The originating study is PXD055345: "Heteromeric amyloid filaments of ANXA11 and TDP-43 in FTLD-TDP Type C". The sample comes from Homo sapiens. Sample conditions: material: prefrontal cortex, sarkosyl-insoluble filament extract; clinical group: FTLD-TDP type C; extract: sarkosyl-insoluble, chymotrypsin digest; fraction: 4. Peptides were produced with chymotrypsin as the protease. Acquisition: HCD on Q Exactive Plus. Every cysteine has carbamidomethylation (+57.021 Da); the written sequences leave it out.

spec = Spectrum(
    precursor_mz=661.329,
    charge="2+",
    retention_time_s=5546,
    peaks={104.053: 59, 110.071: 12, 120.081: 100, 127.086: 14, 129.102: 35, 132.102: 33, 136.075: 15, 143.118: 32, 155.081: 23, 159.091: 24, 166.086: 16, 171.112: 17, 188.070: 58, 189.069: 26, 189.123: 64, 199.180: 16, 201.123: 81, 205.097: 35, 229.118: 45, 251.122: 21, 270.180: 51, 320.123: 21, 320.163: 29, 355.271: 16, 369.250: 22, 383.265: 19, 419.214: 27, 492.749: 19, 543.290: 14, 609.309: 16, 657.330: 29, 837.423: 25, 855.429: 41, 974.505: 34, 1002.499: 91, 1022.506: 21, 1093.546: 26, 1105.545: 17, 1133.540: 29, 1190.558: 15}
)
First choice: DLASRNPTFMGL (99%)
Theoretical neutral mass: 1320.6496 Da; Bonds covered: 8 of 11; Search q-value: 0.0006; Precursor neutral mass: 1320.643 Da; Peptide ends: one end was not made by the enzyme
Fragment annotation:
- 104.053: imm. M
- 120.081: imm. F
- 132.102: y1
- 171.112: y2-H2O
- 189.069: MG internal
- 189.123: y2
- 201.123: a2
- 229.118: b2
- 320.163: y3
- 419.214: b8-H2O++
- 492.749: b9-H2O++
- 543.290: b5
- 657.330: b6
- 837.423: b8-H2O
- 855.429: b8
- 974.505: a9
- 1002.499: b9
- 1022.506: y9
- 1093.546: y10
- 1105.545: a10
- 1133.540: b10
- 1190.558: b11